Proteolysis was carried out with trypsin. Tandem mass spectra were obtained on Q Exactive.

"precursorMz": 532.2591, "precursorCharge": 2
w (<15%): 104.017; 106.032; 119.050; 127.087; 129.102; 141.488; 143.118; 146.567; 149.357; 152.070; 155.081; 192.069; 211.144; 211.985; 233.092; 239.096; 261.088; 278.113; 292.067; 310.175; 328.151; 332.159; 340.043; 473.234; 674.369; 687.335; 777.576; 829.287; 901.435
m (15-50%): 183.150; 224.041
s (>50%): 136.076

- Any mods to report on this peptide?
  None to report.

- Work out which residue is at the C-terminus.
  Lysine (K)

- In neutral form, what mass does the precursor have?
  The value is 1062.504 Da, the product of (m/z − 1.00728) and 2.

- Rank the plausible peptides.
  YNVDVYYK
Match confidence: firm, 98%

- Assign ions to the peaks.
  y2 = 310.175, y3 = 473.234, y5 = 687.335, b2 = 278.113, y1-H2O = 129.102, b2-NH3 = 261.088, imm Y = 136.076

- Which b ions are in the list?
  b2.